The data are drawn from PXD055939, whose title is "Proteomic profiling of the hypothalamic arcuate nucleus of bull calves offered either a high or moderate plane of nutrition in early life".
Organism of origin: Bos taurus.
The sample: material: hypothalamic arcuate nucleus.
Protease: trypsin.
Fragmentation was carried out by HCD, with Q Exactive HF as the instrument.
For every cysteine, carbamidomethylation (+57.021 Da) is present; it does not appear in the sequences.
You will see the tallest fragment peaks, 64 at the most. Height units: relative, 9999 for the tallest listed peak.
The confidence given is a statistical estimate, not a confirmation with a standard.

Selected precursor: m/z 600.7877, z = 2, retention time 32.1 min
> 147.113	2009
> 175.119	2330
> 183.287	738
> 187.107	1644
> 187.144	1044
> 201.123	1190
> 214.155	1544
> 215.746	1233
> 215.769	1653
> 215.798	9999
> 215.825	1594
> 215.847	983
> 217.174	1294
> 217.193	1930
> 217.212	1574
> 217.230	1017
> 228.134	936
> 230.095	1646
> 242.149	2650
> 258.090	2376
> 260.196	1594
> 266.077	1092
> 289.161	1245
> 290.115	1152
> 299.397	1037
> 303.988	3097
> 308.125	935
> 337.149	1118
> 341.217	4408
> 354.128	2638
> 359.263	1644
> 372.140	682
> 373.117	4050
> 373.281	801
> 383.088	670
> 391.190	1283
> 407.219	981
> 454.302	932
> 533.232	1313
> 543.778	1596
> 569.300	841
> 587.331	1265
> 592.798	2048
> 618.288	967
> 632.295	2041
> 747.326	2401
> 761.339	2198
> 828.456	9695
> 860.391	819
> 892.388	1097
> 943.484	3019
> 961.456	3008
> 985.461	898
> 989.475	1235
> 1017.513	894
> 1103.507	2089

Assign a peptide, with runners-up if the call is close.
1. PCDPQLVSER	99%

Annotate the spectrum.
828.456 = y7 | 341.217 = internal QLV | 373.117 = b3 | 943.484 = y8 | 258.090 = b2 | 175.119 = y1 | 1103.507 = y9 | 230.095 = a2 | 391.190 = y3

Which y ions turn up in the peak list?
y1, y3, y7, y8 and y9.